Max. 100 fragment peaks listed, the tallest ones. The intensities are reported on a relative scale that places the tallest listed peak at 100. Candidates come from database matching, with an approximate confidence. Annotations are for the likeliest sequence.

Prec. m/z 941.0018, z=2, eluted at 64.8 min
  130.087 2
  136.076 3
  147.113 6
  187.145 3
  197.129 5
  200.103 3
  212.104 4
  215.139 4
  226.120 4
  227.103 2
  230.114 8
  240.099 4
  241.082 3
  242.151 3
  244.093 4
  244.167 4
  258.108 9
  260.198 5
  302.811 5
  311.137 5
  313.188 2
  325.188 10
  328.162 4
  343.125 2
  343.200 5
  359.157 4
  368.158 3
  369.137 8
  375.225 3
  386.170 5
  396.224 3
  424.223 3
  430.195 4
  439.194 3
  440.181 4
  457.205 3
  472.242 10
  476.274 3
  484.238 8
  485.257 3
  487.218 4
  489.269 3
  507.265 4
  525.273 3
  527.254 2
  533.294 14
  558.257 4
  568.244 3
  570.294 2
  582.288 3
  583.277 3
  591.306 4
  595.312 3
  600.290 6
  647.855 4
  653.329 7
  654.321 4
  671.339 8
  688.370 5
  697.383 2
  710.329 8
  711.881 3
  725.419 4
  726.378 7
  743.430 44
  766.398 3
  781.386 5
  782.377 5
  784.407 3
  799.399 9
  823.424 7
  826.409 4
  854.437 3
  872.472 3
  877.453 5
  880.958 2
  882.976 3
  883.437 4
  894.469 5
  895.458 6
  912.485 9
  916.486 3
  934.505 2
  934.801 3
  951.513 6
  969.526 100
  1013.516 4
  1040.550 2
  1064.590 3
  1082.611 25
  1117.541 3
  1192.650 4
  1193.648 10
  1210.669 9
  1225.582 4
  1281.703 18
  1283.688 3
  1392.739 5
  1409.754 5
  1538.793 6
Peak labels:
y1-NH3	130.087
y1	147.113
a2	187.145
b2-H2O	197.129
internal QA	200.103
internal TQ-H2O	212.104
b2	215.139
internal PE	227.103
internal TQ	230.114
internal QE-H2O	240.099
internal QL	242.151
internal QE	258.108
y2	260.198
internal AQL	313.188
b3-H2O	325.188
internal QAQ	328.162
b3	343.200
internal TQE	359.157
internal QEQ-H2O	368.158
y3	375.225
internal QEQ	386.170
internal QEQA	457.205
b4	472.242
y4	476.274
internal PLGTD	484.238
internal TQEQ	487.218
y5	533.294
b5-H2O	582.288
b5-NH3	583.277
internal PEPLGT	595.312
b5	600.290
b6-H2O	653.329
b6-NH3	654.321
b6	671.339
y7-H2O	725.419
y7	743.430
b7-H2O	781.386
b7-NH3	782.377
b7	799.399
y8	872.472
b8-H2O	894.469
b8-NH3	895.458
b8	912.485
y9-H2O	951.513
y9	969.526
y10-H2O	1064.590
y10	1082.611
y11-H2O	1192.650
y11-NH3	1193.648
y11	1210.669
y12	1281.703
y13-NH3	1392.739
y13	1409.754
y14	1538.793
Shortlist:
1) LTQEQAQLPEPLGTDIK - 0.99
Theoretical neutral mass: 1879.9891 Da
Mass error: -0.0 ppm
Intensity explained: 73%
Cleavages seen: 14 of 16
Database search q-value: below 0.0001
Protein: Myeloid cell nuclear differentiation antigen-like protein (Mndal, D0QMC3)
Precursor neutral mass: 1879.989 Da
Stretches of unproven order: L1-T2, P11-L12

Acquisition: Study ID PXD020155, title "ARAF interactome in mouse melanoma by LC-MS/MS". The biological source of the sample is Mus musculus. Experimental condition: strain: NRAS-mutated mouse melanoma cells; material: cultured melanoma cells; medium: HAM F-12 with 10% fetal bovine serum; extract: anti-ARAF immunoprecipitation, on-bead tryptic digest. Cleavage enzyme: trypsin. MS2 spectra: HCD, acquired on Q Exactive HF-X.